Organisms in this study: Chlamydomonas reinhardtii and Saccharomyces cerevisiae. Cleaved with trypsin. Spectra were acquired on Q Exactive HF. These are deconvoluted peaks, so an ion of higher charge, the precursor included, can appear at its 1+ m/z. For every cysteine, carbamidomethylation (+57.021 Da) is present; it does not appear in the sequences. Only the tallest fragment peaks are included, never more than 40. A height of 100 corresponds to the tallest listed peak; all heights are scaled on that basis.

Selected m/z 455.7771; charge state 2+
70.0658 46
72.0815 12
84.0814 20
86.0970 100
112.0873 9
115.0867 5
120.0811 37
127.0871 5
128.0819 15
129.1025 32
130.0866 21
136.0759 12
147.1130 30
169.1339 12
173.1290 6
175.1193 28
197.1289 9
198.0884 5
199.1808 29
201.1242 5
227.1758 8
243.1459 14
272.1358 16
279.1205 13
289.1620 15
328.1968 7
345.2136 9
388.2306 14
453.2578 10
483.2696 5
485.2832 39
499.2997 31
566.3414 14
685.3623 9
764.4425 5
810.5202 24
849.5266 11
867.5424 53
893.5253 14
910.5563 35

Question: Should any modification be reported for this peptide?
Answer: Yes. To be listed: carbamylation on the N-terminus.

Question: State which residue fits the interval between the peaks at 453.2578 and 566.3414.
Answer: The gap comes to 113.0836. The residue that fits is leucine or isoleucine (L/I), residue mass 113.0841.

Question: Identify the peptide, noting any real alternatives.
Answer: [+43.0058]-GPVRLPTK
Probability correct: 85%

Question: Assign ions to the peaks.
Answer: {"L/I immonium": 86.0970, "P immonium": 70.0658, "y1-H2O": 129.1025, "y1": 147.1130, "y7": 810.5202, "y1-NH3": 130.0866, "K-NH3 immonium": 84.0814, "b5": 566.3414, "V immonium": 72.0815, "b4": 453.2578, "R-NH3 immonium": 112.0873, "y3": 345.2136, "b2": 198.0884, "b7": 764.4425}

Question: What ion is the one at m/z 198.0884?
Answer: The m/z 198.0884 peak is b2, meaning the first 2 residues (GP), charge 1+.

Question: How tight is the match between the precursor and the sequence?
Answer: From the calculated m/z, 455.7771, an error of +0.1 ppm follows.

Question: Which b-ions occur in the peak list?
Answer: b2, b4, b5 and b7.

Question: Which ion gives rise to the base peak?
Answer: It is L/I immonium at m/z 86.0970: the immonium ion of leucine or isoleucine.